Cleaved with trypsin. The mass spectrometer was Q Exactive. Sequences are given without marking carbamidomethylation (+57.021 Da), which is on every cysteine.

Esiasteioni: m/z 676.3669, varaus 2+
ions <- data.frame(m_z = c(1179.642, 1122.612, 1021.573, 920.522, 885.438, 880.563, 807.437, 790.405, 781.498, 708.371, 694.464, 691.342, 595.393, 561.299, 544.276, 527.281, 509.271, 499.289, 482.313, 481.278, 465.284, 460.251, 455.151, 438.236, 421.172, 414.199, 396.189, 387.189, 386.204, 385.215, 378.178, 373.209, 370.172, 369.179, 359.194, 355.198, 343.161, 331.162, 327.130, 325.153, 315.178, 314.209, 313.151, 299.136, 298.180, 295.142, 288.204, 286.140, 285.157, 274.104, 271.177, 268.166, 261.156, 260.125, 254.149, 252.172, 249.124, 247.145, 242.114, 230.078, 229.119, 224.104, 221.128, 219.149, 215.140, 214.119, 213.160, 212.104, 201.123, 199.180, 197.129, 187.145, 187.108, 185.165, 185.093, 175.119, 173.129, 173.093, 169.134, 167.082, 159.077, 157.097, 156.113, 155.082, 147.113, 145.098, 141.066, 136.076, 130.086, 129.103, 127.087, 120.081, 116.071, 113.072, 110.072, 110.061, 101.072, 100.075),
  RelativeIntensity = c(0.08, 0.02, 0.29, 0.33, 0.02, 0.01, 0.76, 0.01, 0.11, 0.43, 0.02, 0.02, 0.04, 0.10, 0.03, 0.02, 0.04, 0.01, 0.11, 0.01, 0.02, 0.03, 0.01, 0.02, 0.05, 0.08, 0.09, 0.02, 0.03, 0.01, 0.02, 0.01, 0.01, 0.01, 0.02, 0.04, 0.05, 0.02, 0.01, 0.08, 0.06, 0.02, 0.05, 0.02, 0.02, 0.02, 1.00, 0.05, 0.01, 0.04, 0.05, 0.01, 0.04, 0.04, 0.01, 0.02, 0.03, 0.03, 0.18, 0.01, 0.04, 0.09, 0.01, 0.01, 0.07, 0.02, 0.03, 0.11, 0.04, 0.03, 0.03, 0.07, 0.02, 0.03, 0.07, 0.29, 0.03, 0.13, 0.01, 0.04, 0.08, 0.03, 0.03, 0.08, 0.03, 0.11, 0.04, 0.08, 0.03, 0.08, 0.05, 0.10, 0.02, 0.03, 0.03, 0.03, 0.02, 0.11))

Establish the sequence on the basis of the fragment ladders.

Given a precursor m/z of 676.3669 and a charge of 2+, the neutral mass equals 1350.719 Da.

y series from the C-terminal end, starting value H2O + H+ (19.018):
y1 175.119: +156.101 = R
y2 288.204: +113.085 = L/I
y4 460.251: +172.047 = tentatively D + G, order unknown
y5 561.299: +101.048 = T
y6 708.371: +147.072 = F
y7 807.437: +99.066 = V
y8 920.522: +113.085 = L/I
y9 1021.573: +101.051 = T
y10 1122.612: +101.039 = T
y11 1179.642: +57.030 = G
Difference between MH+ and the last y ion: 172.08 = tentatively A + T, order unknown

For the b series, read from the N-terminus and start from a proton (1.007):
b2 173.093: +172.086 = tentatively A + T, order unknown
b4 331.162: +158.069 = tentatively A + S, or G + T, order unknown

These singly charged ions give only part of the sequence: [172.086 Da]GTTLVFT[172.047 Da]LR. L = Leu or Ile.

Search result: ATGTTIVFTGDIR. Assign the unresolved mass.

172.086 = AT (calculated 172.085)
172.047 = GD (calculated 172.048)
Its calculated mass is 1350.714 Da, and the precursor gives 1350.719.

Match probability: 99%
Identified fragments:
120.081: imm(F)
141.066: int(TG-H2O)
145.098: a2
155.082: b2-H2O
159.077: int(TG)
173.093: b2
175.119: y1
185.165: int(IV-CO)
187.145: int(TI-CO)
197.129: int(TI-H2O)
201.123: int(DI-CO)
212.104: b3-H2O
213.160: int(IV)
215.140: int(TI)
219.149: int(VF-CO)
221.128: int(FT-CO)
229.119: int(DI)
242.114: int(TGT-H2O)
247.145: int(VF)
249.124: int(FT)
260.125: int(TGT)
271.177: y2-NH3
274.104: int(TGD)
286.140: int(GDI)
288.204: y2
313.151: b4-H2O
314.209: int(TIV)
331.162: b4
373.209: int(GTTI)
385.215: y3-H2O
386.204: y3-NH3
387.189: int(TGDI)
414.199: b5-H2O
421.172: int(FTGD)
460.251: y4
527.281: b6-H2O
544.276: y5-NH3
561.299: y5
691.342: y6-NH3
708.371: y6
790.405: y7-NH3
807.437: y7
920.522: y8
1021.573: y9
1122.612: y10
1179.642: y11